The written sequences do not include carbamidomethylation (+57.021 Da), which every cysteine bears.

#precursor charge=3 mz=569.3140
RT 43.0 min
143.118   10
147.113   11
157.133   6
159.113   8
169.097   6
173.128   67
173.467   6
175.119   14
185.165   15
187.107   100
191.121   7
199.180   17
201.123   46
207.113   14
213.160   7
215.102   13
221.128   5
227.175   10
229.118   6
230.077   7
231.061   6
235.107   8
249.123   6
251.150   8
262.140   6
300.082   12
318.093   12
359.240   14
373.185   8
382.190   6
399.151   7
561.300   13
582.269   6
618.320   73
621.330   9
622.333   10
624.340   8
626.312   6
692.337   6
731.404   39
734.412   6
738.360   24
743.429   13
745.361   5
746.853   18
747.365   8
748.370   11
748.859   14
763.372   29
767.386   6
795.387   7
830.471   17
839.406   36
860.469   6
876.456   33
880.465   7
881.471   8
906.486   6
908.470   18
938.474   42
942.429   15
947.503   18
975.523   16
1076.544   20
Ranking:
1. LHPDQTAIVIGSDIAR (50%)
2. LHPDQTALVIGSDIAR (50%)
Observed mass: 1704.920 Da
Assignments (first sequence): 618.320: y6, 731.404: y7, 876.456: b8, 763.372: b7, 830.471: y8, 975.523: b9, 359.240: y3, 175.119: y1, 561.300: y5, 373.185: b7-H2O++, 251.150: b2, 382.190: b7++, 692.337: b6, 626.312: int(PDQTAI), 745.361: b7-H2O

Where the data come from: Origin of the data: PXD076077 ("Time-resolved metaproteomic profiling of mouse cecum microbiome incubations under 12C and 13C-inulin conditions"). Enzyme: trypsin. Recorded with HCD fragmentation (instrument: Orbitrap Fusion).